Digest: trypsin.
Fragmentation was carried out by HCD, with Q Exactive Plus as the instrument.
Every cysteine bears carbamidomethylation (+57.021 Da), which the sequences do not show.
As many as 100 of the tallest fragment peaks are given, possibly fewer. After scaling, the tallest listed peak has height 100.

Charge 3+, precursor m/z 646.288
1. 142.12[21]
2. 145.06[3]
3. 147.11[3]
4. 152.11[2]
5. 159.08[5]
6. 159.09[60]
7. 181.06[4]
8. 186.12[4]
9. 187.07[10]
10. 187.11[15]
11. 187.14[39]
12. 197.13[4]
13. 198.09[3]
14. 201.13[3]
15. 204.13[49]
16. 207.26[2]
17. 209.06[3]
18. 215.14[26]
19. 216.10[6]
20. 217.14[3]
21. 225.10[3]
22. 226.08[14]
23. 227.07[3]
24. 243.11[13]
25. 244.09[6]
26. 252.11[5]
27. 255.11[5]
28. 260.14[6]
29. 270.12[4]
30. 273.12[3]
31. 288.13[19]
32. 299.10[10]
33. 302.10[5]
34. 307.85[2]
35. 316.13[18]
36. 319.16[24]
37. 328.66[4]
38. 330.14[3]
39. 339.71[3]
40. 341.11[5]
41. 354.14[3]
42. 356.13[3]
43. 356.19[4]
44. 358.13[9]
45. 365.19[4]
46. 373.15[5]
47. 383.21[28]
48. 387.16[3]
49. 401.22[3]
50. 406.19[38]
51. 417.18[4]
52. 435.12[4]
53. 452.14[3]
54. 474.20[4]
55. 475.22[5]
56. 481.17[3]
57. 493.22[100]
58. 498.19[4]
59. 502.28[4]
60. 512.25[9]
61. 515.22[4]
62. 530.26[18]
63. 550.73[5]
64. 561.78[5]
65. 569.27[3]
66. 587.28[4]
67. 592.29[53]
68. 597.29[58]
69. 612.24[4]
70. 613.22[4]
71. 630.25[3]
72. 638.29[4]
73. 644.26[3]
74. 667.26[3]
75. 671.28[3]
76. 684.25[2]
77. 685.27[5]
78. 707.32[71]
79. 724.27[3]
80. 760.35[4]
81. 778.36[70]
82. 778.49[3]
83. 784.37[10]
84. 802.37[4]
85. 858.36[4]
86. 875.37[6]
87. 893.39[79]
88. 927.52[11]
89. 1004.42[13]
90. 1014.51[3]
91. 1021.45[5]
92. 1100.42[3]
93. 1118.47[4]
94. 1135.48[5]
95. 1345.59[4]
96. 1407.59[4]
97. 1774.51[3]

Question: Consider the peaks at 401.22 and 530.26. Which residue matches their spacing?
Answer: The gap amounts to 129.04; the matching residue is glutamate (E) at residue mass 129.04.

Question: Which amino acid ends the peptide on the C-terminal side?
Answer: K = lysine.

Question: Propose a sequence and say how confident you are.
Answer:
1. ITWEGSQNQDADVSSDGK (confidence 99%)

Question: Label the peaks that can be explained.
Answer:
int(GS)	145.06
y1	147.11
int(EG-28)	159.08
imm W	159.09
y2-18	186.12
int(EG)	187.07
y2-17	187.11
a2	187.14
b2-18	197.13
int(SQ-18)	198.09
y2	204.13
b2	215.14
int(SQ)	216.10
int(QN)	243.11
int(QD)	244.09
int(GSQ-18)	255.11
int(GSQ)	273.12
y6-17^2	288.13
int(DAD)	302.10
int(WE)	316.13
y3	319.16
int(SQN)	330.14
int(NQD)	358.13
int(WEG)	373.15
b3-18	383.21
int(GSQN)	387.16
b3	401.22
y4	406.19
int(TWE)	417.18
int(TWEG)	474.20
y5-18	475.22
y5	493.22
b4-18	512.25
b4	530.26
b5-18	569.27
b5	587.28
y6	592.29
y7	707.32
y8-18	760.35
y8	778.36
b7-18	784.37
b7	802.37
y9-18	875.37
y9	893.39
y10-17	1004.42
y10	1021.45
y11	1135.48
y14	1407.59

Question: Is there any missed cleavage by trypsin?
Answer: None.

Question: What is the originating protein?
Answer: Tol-Pal system protein TolB (tolB, P0A857, Escherichia coli), residues 327 to 344.

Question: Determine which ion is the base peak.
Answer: The ion y5 gives the peak at m/z 493.22; it corresponds to the last 5 residues (SSDGK), charge 1+.

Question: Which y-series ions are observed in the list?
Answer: y1, y2, y3, y4, y5, y6, y7, y8, y9, y10, y11 and y14.